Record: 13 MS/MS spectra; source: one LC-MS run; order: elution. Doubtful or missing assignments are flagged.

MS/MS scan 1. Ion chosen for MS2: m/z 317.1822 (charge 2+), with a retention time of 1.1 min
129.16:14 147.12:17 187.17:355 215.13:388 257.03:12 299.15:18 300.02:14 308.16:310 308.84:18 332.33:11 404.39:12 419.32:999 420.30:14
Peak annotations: none
Proposed sequence: unassigned

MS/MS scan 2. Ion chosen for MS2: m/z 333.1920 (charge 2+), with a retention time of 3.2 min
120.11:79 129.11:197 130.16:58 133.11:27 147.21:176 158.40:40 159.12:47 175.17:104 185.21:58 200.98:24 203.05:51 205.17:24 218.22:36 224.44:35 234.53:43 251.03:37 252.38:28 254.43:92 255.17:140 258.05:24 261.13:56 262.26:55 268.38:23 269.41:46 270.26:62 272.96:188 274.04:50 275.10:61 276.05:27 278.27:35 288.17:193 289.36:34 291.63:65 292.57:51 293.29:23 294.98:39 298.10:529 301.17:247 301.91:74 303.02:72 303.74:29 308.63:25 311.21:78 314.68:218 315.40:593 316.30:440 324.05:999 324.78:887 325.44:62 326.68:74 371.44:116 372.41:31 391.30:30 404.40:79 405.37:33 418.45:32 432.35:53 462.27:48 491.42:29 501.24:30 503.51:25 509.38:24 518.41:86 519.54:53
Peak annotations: none
Proposed sequence: no confident match

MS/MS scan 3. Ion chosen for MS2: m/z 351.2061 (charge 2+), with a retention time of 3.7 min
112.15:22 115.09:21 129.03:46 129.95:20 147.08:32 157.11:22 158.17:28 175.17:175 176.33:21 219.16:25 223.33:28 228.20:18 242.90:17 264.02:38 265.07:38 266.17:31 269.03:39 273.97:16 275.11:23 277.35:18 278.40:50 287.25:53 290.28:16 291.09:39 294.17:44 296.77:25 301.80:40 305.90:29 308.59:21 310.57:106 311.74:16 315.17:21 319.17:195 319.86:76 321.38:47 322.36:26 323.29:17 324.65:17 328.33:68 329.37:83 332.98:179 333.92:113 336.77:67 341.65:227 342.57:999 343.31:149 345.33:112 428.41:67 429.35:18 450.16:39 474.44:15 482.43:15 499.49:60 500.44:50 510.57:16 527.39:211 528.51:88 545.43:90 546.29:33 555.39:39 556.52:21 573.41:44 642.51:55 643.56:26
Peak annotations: none
Proposed sequence: no confident match

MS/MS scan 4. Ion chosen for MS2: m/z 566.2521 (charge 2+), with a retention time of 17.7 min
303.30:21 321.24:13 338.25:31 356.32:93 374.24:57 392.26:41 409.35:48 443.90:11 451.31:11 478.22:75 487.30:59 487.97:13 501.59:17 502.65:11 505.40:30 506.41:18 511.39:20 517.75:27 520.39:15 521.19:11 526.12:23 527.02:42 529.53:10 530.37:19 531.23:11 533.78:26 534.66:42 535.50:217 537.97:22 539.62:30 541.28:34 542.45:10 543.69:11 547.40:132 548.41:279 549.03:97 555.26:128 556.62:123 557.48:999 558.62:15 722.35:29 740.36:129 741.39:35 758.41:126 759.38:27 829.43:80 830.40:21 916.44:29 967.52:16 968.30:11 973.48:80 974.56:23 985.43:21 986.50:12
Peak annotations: none
Proposed sequence: unidentified

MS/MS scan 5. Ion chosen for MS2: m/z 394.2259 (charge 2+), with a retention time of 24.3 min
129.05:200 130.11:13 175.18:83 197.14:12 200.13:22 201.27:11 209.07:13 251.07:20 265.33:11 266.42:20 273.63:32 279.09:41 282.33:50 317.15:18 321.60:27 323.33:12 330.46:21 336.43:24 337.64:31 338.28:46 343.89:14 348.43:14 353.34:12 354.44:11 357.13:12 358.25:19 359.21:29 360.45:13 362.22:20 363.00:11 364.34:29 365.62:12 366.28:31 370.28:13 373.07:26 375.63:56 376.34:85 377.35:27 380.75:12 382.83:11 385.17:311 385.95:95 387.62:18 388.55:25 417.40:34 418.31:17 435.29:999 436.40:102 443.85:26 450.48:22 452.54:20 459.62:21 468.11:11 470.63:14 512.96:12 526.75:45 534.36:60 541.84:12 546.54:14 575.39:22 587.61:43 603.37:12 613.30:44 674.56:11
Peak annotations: none
Proposed sequence: unidentified

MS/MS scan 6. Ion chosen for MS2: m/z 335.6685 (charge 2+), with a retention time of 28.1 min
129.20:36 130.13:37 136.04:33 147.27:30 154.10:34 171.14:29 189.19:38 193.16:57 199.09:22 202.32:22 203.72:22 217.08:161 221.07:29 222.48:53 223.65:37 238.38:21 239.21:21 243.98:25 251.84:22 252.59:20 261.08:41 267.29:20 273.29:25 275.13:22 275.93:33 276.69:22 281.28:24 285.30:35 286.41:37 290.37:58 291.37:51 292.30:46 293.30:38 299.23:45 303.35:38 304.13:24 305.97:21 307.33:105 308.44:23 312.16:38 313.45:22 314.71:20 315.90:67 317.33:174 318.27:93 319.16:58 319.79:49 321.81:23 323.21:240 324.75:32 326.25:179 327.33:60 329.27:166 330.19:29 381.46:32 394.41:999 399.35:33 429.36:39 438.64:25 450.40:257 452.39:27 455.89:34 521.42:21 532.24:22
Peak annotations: none
Proposed sequence: unidentified

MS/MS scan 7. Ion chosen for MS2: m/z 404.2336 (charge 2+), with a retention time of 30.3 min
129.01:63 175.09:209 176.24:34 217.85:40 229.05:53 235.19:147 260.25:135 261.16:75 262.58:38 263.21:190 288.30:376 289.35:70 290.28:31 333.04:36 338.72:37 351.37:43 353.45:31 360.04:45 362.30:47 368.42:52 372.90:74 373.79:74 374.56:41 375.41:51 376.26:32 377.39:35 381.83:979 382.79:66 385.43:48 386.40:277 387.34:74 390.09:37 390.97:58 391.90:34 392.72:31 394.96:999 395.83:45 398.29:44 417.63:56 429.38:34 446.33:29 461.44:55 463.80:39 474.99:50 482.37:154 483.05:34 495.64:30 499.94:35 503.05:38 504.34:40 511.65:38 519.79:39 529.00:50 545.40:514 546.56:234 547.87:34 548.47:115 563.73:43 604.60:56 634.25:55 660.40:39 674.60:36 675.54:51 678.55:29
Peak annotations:
mz,ion
260.25,y2
375.41,y3
446.33,y4
545.40,y5
263.21,b2
362.30,b3
548.47,b5
235.19,a2
394.96,parent-H2O 2+
546.56,y5 M+1
Proposed sequence: VYVADIK
Confidence in the match: low

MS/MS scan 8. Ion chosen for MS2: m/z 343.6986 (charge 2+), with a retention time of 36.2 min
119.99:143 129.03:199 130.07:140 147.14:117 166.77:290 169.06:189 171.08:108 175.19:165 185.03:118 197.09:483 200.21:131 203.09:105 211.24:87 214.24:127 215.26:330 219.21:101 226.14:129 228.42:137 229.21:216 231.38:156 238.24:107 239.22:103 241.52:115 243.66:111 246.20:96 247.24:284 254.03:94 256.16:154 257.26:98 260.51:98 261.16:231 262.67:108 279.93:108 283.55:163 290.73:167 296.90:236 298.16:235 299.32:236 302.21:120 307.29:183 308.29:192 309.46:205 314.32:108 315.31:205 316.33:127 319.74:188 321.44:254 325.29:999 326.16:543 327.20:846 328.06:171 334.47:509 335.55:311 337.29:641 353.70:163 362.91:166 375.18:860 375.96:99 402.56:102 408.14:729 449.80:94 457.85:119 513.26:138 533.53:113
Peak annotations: none
Proposed sequence: no confident match

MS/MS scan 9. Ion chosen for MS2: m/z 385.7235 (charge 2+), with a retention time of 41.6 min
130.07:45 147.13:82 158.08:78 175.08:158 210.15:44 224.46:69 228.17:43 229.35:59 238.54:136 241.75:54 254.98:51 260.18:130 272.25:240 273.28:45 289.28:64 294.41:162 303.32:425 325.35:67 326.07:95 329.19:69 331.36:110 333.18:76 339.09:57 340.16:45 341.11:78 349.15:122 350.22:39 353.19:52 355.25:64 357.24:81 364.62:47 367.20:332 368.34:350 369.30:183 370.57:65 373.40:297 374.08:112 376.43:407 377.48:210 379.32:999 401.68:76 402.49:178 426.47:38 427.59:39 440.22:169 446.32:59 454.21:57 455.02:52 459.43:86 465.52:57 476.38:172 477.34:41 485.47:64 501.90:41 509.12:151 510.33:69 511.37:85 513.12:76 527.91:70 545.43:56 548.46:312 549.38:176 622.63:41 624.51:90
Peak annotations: none
Proposed sequence: no reliable match

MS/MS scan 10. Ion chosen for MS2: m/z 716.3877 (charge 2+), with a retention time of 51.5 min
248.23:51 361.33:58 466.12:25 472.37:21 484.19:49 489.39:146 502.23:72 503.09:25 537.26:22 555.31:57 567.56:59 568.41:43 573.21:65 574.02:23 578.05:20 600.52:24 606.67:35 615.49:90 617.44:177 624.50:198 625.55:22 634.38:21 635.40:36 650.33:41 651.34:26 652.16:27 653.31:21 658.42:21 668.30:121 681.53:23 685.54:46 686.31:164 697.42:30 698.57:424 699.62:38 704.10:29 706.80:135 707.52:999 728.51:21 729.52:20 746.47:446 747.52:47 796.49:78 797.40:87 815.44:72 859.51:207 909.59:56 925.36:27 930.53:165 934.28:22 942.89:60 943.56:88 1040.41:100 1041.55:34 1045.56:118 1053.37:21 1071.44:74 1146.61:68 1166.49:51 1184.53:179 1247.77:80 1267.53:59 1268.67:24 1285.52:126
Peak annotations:
mz,ion
573.21,y4
686.31,y5
943.56,y7
361.33,b3
489.39,b4
746.47,b6
859.51,b7
555.31,y4-H2O
668.30,y5-H2O
796.49,y6-H2O
797.40,y6-NH3
707.52,parent-H2O 2+
574.02,y4 M+1
747.52,b6 M+1
Proposed sequence: TMQQEKILRER
Confidence in the match: very low

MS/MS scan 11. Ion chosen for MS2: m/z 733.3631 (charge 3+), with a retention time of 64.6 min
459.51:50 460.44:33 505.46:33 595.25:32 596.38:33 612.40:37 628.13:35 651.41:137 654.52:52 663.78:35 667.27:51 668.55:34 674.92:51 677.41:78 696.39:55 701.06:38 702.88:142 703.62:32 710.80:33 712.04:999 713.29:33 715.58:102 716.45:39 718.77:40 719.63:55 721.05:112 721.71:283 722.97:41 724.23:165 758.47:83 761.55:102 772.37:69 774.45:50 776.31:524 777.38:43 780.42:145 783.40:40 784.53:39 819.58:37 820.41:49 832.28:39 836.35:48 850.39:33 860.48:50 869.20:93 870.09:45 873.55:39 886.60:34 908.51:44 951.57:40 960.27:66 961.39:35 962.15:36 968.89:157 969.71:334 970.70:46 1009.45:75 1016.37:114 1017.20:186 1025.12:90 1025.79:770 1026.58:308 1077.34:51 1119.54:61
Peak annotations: none
Proposed sequence: unidentified

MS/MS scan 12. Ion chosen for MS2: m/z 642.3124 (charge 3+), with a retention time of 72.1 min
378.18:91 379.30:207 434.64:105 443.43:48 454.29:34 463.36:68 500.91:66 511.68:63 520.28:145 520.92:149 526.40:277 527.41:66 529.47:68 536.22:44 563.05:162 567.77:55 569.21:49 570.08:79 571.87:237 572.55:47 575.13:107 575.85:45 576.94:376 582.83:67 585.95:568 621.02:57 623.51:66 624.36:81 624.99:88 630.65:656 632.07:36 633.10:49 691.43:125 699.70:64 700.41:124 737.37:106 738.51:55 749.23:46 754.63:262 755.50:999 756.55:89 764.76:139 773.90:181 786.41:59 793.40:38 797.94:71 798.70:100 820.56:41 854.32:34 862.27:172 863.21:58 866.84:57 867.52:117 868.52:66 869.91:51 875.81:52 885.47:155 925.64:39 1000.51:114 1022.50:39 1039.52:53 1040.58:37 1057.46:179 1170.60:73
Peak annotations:
mz,ion
379.30,y3
526.40,y4
867.52,y7
570.08,y10 2+
786.41,b7
885.47,b8
443.43,b8 2+
1000.51,b9
500.91,b9 2+
1057.46,b10
529.47,b10 2+
1170.60,b11
585.95,b11 2+
737.37,y6-NH3
1022.50,y9-NH3
576.94,b11-H2O 2+
520.28,y9 2+ or b10-H2O 2+
754.63,y13-H2O 2+ or y6
527.41,y4 M+1
738.51,y6-NH3 M+1
868.52,y7 M+1
Proposed sequence: ADVLHYSVDGLNNFGFR as its M+1 isotope
Confidence in the match: fairly high
Molecular formula: C87H126N24O26

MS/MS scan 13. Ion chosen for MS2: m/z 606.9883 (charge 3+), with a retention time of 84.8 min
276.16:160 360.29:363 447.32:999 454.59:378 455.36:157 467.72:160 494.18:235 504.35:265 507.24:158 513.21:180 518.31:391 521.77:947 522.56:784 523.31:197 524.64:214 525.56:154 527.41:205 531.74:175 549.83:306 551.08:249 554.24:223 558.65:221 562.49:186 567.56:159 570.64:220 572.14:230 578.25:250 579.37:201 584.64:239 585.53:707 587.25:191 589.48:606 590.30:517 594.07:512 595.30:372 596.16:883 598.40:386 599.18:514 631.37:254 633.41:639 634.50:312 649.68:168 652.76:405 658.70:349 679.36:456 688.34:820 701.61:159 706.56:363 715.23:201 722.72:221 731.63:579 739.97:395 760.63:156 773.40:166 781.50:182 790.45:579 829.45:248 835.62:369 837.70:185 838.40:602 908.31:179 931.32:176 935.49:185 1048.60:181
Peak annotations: none
Proposed sequence: no reliable match

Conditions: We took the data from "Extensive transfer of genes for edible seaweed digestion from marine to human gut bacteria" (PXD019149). This sample is of Bacteroides thetaiotaomicron origin. Cells harvested in mid-exponential phase; soluble proteome by sonication, then SDS-PAGE with 10 gel slices and trypsin digestion; nano-UPLC C18 reversed-phase on LTQ-Orbitrap. Digest: trypsin. Note that the data were acquired on LTQ Orbitrap Classic with CID fragmentation. Expect fragment mass errors of up to 0.5 m/z.